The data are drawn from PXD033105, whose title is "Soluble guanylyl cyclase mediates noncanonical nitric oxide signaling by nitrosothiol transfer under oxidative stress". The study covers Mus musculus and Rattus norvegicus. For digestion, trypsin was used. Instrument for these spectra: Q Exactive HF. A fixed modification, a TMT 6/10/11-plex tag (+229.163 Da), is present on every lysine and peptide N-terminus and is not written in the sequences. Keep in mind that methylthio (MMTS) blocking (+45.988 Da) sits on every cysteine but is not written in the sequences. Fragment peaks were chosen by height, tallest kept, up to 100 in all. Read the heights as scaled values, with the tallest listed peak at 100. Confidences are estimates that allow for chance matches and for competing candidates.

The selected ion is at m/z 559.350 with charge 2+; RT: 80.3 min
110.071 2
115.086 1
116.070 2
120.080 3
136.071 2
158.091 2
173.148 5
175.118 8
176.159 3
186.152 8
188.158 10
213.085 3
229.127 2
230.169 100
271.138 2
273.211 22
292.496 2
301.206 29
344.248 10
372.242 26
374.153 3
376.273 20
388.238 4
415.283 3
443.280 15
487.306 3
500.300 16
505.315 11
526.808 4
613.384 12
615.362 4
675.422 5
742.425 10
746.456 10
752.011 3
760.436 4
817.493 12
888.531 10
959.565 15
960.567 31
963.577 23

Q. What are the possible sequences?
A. AAAGIEK, firm, 99%

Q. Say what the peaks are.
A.
230.169,intact tag
301.206,b1
372.242,b2
273.211,a1
376.273,y1
500.300,b4
443.280,b3
817.493,y6
613.384,b5
505.315,y2
746.456,y5
742.425,b6
344.248,a2
675.422,y4
487.306,y2-H2O
415.283,a3

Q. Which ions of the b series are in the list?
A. b1, b2, b3, b4, b5 and b6.